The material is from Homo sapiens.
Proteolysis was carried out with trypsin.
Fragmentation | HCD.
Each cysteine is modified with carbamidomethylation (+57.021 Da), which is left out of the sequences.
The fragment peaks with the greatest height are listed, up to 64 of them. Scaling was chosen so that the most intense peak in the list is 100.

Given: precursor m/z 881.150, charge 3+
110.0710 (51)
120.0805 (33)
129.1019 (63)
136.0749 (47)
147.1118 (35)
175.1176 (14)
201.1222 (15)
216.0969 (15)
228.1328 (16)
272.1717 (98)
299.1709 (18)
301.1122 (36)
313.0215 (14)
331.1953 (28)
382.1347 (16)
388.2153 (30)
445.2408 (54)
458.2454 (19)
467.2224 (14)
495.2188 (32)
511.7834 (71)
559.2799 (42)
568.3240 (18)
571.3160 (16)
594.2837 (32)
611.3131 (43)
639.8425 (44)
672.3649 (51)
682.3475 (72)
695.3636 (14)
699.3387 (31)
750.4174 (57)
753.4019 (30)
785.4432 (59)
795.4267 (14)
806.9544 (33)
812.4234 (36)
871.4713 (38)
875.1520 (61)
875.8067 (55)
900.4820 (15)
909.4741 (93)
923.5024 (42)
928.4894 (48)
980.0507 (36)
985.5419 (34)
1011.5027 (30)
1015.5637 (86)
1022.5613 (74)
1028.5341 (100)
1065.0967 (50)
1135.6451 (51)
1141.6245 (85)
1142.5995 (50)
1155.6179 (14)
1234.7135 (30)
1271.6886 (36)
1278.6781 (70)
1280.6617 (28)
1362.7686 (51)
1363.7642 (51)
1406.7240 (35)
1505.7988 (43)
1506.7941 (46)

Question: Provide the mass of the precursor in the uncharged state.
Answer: The value is 2640.428 Da, the product of (m/z − 1.00728) and 3.

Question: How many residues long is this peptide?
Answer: A total of 25 residues.

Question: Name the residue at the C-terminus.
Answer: K, lysine.

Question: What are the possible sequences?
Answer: (ac)-GADNLVAINLIVQHIQDILNGGPSK
How sure: fairly confident

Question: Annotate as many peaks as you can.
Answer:
- 110.0710: imm. H
- 129.1019: y1-H2O
- 147.1118: y1
- 228.1328: internal-NL
- 299.1709: internal-AIN
- 301.1122: internal-ADN
- 331.1953: y3
- 382.1347: b4-H2O
- 388.2153: y4
- 445.2408: y5
- 495.2188: b5-H2O
- 559.2799: y6
- 571.3160: y11++
- 594.2837: b6-H2O
- 639.8425: y12++
- 672.3649: y7
- 695.3636: y13-NH3++
- 753.4019: y14++
- 785.4432: y8
- 871.4713: b16++
- 875.1520: parent-H2O+++
- 900.4820: y9
- 923.5024: y17++
- 980.0507: y18++
- 985.5419: b18++
- 1011.5027: y10-NH3
- 1015.5637: y19++
- 1028.5341: y10
- 1065.0967: y20++
- 1141.6245: y11
- 1271.6886: y24++
- 1278.6781: y12
- 1363.7642: b13
- 1406.7240: y13
- 1505.7988: y14
- 1506.7941: y14 13C

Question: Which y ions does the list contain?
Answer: y1, y3, y4, y5, y6, y7, y8, y9, y10, y11, y12, y13, y14, y17, y18, y19, y20 and y24.